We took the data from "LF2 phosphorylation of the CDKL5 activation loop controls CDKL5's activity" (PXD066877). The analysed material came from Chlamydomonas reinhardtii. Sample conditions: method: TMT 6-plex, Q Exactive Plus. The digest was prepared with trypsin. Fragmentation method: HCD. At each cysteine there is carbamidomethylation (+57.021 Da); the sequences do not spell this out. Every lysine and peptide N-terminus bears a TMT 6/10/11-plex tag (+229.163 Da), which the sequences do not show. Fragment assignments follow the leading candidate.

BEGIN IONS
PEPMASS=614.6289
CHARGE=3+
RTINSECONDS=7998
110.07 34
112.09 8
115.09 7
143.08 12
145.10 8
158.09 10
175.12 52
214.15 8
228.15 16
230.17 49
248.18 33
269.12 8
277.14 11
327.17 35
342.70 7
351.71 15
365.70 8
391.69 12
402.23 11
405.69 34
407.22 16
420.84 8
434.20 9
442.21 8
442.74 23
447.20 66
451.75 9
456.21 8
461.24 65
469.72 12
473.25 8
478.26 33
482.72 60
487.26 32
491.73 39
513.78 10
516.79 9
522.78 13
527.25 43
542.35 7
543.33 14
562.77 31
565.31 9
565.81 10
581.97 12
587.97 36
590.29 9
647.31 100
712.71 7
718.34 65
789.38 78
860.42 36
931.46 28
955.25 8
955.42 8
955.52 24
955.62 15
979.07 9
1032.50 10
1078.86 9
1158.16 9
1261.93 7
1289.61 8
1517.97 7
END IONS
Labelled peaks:
112.09 → R-NH3 immonium
115.09 → internal-AA-CO
143.08 → internal-AA
158.09 → y1-NH3
175.12 → y1
228.15 → b2-H3PO4 2+
230.17 → cleaved tag
277.14 → b2 2+
405.69 → b5 2+
407.22 → b6-H3PO4 2+
442.74 → b7-H3PO4 2+
447.20 → b6-H2O 2+
456.21 → b6 2+
461.24 → y5
478.26 → b8-H3PO4 2+
482.72 → b7-H2O 2+
491.73 → b7 2+
513.78 → b9-H3PO4 2+
527.25 → b8 2+
562.77 → b9 2+
590.29 → y6
647.31 → y7
718.34 → y8
789.38 → y9
860.42 → y10
931.46 → y11
1032.50 → y12
1289.61 → y15
Top candidate: RS(ph)GAETAAAAGEGGTAR [98%]
Monoisotopic mass: 1840.8632 Da; Precursor mass error: +0.9 ppm; Explained intensity: 66%; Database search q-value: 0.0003; Protein: Protein kinase domain-containing protein (CHLRE_01g046052v5, A0A2K3E7Q9); Protein positions: 581-597; Observed mass: 1840.865 Da; Residues the ladder does not order: R1-S2, G3-E5, G13-A16